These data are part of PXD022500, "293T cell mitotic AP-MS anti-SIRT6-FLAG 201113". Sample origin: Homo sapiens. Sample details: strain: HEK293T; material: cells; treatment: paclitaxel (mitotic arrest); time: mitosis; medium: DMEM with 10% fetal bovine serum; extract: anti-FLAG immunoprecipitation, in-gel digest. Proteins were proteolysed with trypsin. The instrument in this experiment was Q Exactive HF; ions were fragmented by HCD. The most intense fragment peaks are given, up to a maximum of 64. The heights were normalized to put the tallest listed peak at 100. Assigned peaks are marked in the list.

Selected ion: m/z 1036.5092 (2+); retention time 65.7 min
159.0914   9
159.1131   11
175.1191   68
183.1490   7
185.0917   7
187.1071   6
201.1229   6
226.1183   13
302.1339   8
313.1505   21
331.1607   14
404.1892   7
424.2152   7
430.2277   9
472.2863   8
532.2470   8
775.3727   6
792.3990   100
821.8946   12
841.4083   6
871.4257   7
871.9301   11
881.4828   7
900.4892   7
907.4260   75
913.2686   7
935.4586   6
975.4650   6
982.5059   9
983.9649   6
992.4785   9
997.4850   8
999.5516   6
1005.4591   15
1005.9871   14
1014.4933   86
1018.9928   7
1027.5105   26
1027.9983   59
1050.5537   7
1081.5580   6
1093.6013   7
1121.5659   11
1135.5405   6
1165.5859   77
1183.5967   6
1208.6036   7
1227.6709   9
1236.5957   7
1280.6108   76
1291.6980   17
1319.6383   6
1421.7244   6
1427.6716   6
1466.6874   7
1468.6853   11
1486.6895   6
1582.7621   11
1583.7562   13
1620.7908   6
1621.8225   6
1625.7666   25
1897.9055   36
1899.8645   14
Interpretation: none found